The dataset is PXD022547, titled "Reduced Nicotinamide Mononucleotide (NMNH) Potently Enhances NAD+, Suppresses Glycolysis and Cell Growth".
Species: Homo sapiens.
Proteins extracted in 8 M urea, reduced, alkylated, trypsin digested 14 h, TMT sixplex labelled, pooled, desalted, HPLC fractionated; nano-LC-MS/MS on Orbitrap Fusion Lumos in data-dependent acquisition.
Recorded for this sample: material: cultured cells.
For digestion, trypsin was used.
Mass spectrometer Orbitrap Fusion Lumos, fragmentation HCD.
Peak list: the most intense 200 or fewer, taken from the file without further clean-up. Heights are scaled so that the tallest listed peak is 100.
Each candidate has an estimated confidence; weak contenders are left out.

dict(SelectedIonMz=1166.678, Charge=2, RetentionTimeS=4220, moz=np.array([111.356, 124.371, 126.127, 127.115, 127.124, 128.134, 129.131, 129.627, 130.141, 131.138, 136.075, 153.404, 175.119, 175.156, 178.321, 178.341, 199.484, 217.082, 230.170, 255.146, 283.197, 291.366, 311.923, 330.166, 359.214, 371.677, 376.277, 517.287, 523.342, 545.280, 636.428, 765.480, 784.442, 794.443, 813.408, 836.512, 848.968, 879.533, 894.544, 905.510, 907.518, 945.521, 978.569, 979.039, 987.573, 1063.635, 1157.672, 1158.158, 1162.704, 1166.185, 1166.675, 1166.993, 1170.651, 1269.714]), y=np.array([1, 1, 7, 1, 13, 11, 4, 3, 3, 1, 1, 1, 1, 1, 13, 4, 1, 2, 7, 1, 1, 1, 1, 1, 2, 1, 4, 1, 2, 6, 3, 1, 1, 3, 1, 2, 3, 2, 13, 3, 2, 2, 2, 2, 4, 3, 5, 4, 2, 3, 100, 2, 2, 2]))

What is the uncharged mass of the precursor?
Take the m/z, subtract 1.00728, multiply what remains by 2, and you get 2331.341 Da.

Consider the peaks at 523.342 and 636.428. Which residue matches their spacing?
Spacing 113.086 -> leucine or isoleucine (L/I), residue mass 113.084.

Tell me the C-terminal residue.
K = lysine.

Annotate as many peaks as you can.
y1 376.277
y2 523.342
y3 636.428
y4 765.480
y5 836.512
y7 1063.635
y8 1162.704
y12++ 894.544
y14++ 987.573
b1 359.214
b3 545.280
b6 813.408
b7 1170.651
b8 1269.714
b11++ 784.442
b12++ 848.968
b13++ 905.510
b14++ 979.039
y14-H2O++ 978.569
a3 517.287
p-H2O++ 1157.672
p-NH3++ 1158.158
p++ 1166.675
intact tag 230.170
tag reporter 126.127
tag reporter 127.124
tag reporter 128.134
tag reporter 129.131
tag reporter 130.141
tag reporter 131.138

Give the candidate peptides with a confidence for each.
1. (+229.16)-EGEPGNK(+229.16)VNLAELFK(+229.16), very strong

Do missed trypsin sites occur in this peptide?
1, namely after K7.

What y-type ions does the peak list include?
y1, y2, y3, y4, y5, y7, y8, y12 and y14.

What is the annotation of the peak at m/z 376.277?
Ion y1 is the peak at m/z 376.277: the last residue (K), charge 1+.